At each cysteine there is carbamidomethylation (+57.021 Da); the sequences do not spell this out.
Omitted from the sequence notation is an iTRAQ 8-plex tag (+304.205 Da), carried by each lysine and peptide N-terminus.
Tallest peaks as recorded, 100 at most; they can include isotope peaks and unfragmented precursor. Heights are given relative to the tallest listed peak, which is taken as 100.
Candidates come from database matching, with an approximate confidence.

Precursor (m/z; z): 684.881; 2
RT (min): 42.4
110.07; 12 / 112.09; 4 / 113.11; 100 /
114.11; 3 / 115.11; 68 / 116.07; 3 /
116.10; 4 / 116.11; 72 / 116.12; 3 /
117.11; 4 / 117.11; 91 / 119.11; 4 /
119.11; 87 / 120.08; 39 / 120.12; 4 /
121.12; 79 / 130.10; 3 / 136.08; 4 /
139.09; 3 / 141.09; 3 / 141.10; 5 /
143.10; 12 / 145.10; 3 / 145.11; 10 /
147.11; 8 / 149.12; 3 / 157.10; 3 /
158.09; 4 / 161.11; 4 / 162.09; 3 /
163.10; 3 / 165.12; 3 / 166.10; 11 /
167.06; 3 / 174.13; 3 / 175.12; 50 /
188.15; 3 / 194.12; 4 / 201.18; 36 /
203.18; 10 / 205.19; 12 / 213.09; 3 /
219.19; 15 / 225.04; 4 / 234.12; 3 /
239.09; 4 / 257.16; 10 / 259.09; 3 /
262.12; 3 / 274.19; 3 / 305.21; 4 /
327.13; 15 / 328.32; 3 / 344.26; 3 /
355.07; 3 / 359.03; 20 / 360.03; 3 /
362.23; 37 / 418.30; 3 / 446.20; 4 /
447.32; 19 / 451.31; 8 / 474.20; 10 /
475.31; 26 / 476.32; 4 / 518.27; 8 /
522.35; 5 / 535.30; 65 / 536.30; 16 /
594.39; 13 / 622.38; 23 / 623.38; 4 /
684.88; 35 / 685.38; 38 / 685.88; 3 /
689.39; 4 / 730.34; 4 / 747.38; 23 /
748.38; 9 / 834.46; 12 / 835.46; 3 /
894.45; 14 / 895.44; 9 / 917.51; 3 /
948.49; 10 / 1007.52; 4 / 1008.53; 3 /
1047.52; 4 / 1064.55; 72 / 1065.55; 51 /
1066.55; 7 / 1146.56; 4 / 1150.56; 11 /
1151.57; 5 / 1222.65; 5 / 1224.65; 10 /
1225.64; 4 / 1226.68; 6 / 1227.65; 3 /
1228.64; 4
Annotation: 112.09: imm R-NH3; 113.11: tag reporter; 114.11: tag reporter; 115.11: tag reporter; 116.10: tag reporter; 116.11: tag reporter; 116.12: tag reporter; 117.11: tag reporter; 117.11: tag reporter; 119.11: tag reporter; 119.11: tag reporter; 120.12: tag reporter; 121.12: tag reporter; 158.09: y1-NH3; 175.12: y1; 213.09: internal PD; 234.12: internal NF-CO; 257.16: y2-NH3; 262.12: internal NF; 274.19: y2; 305.21: intact tag; 327.13: internal PDN; 362.23: b1; 447.32: a2; 474.20: internal FPDN; 475.31: b2; 476.32: b2 13C; 518.27: y4-NH3; 535.30: y4; 536.30: y4 13C; 594.39: a3; 622.38: b3; 623.38: b3 13C; 684.88: parent 2+; 685.38: parent 2+ 13C; 685.88: parent 2+ 13C2; 730.34: y6-NH3; 747.38: y6; 748.38: y6 13C; 834.46: b5; 835.46: b5 13C; 894.45: y7; 948.49: b6; 1007.52: y8
Plausible peptides:
1) GLFPDNFVR (0.99)
Mods: only the fixed ones | Matched intensity: 67% | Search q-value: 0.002 | Observed mass: 1367.747 Da | Stretches of unproven order: P4-D5

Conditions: The enzyme used for digestion was trypsin. Acquisition was done on Q Exactive.